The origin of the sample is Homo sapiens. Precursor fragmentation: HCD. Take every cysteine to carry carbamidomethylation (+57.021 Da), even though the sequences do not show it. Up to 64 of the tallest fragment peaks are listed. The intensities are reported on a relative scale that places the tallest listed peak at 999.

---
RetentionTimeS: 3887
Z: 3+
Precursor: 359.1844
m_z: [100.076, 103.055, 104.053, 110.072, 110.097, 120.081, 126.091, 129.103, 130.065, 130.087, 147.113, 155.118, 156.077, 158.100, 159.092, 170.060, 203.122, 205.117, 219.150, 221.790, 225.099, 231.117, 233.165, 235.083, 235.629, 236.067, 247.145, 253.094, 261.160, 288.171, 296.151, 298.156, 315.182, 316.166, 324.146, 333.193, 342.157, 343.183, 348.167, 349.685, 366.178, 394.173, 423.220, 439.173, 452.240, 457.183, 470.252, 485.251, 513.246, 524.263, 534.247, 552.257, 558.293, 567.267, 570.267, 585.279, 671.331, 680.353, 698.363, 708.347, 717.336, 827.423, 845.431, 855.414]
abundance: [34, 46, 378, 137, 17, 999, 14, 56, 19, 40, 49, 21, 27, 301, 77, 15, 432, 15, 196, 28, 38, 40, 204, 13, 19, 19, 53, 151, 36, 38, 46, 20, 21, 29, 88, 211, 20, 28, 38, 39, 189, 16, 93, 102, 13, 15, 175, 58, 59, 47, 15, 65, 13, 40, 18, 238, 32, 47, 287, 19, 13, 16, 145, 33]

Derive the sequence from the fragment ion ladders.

Precursor (3+) at m/z 359.1844: neutral mass 1074.531 Da.

y-ion ladder, read starting at the C-terminus, from H2O plus a proton (19.018):
y1 147.113: +128.095 = K
y2 333.193: +186.080 = W
y3 470.252: +137.059 = H
y4 585.279: +115.027 = D
y5 698.363: +113.084 = L/I
y6 845.431: +147.068 = F
Going from the last y ion to the whole peptide (MH+): 230.11 = a gap that could be E + T, or M + V

The steps fix [gap 230.11]FLDHWK, where a mass stands for residues that they leave open. Any L could be I.

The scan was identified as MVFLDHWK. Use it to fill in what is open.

Gap 230.11 -> MV (230.109)
Its calculated mass is 1074.532 Da, and the precursor gives 1074.531.

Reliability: secure
Explained peaks: immonium M 104.053; immonium H 110.072; immonium F 120.081; y_1-H2O 129.103; y_1-NH3 130.087; y_1 147.113; immonium W 159.092; a_2 203.122; internal VF-CO 219.150; internal DH-CO 225.099; b_2 231.117; internal FL-CO 233.165; y_3^2 235.629; internal VF 247.145; internal DH 253.094; internal FL 261.160; internal HW-CO 296.151; y_2-H2O 315.182; y_2-NH3 316.166; internal HW 324.146; y_2 333.193; y_5^2 349.685; internal LDH 366.178; y_6^2 423.220; internal DHW 439.173; y_3-H2O 452.240; y_3 470.252; internal FLDH 513.246; internal LDHW 552.257; y_4-H2O 567.267; y_4 585.279; y_5-H2O 680.353; y_5 698.363; y_6-H2O 827.423; y_6 845.431